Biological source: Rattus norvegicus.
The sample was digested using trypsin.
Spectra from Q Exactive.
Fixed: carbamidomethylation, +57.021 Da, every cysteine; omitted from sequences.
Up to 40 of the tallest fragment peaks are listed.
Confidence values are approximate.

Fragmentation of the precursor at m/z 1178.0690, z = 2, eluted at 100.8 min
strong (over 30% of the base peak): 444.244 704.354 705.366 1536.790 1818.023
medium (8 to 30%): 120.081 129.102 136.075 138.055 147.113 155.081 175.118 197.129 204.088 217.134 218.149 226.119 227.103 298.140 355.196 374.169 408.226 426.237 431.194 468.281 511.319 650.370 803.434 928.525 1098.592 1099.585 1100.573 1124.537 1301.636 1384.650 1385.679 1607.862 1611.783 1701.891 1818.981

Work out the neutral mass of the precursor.
Neutral mass: 2354.123 Da; formula: (m/z − 1.00728) × 2.

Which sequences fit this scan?
#1 GPFELEAFYSDPQAVPYPEAK 99%

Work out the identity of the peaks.
120.081 is F immonium | 129.102 is y1-H2O | 136.075 is Y immonium | 147.113 is y1 | 155.081 is b2 | 197.129 is internal-VP | 218.149 is y2 | 226.119 is internal-PQ | 227.103 is internal-PE | 298.140 is internal-PEA | 374.169 is internal-PFE | 426.237 is y4-H2O | 431.194 is b4 | 444.244 is y4 | 704.354 is y6 | 803.434 is y7 | 1099.585 is y10 | 1301.636 is y12 | 1611.783 is y14

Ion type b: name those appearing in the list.
b2 and b4.

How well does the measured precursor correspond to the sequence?
By calculation the m/z is 1178.0626, which means an error of +5.4 ppm.

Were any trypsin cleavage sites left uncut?
No, none.